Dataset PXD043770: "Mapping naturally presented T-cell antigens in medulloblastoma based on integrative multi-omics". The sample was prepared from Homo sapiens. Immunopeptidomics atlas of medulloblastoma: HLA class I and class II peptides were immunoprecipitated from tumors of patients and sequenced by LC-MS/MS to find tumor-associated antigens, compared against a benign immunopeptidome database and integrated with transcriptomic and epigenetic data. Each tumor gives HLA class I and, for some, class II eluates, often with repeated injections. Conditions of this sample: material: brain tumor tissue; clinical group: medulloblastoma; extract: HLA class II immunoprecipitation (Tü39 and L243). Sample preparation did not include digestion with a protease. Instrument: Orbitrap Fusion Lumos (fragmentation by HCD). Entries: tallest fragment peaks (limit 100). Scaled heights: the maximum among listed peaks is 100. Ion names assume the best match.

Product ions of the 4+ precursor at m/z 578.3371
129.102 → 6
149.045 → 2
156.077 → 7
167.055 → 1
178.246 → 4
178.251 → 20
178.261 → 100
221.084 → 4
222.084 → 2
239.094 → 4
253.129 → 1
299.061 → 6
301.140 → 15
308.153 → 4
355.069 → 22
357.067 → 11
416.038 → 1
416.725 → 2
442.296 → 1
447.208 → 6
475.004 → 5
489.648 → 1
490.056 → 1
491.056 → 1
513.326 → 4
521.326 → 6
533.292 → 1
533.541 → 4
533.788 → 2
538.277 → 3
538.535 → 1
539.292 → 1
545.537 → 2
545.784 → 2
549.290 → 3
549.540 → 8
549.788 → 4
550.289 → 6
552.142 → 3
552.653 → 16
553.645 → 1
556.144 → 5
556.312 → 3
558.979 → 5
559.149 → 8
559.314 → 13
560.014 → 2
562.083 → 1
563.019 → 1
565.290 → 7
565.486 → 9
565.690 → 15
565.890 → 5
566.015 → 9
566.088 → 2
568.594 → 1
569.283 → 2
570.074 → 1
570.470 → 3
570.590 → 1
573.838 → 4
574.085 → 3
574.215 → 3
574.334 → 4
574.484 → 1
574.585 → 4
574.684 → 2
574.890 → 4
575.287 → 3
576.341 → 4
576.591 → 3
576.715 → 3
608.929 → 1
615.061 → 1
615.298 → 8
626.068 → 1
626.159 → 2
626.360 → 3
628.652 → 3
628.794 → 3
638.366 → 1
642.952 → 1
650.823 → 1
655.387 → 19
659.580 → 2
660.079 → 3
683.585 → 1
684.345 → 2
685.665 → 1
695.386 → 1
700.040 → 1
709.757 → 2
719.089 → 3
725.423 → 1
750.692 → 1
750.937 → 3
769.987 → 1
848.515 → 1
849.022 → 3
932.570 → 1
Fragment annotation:
156.077	y1 +H
447.208	y4 +PGH
615.298	y6 +PA
308.153	y6²⁺
552.653	y16³⁺
655.387	b6
489.648	b13³⁺
513.326	b14³⁺ +A
848.515	b16²⁺ +SA
566.015	b16³⁺
932.570	b18²⁺ +PA
719.089	b21³⁺ +PGH
573.838	precursor-H2O⁴⁺
574.085	precursor-NH3⁴⁺
574.334	precursor-NH3⁴⁺ 13C
574.585	precursor-NH3⁴⁺ 13C2
Putative peptide: KIRAADKRSKALKASAPAPGHH [strong, 90%]
Formula: C100H172N36O27
Precursor error: +0.0 ppm
Explained intensity: 19%
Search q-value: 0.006
Protein: ATP synthase F(0) complex subunit j, mitochondrial (ATP5MJ, P56378)
Taxon: Homo sapiens
Residues whose order the peaks leave open: K1-D6, K7-K13, S15-A16, P17-A18, P19-H21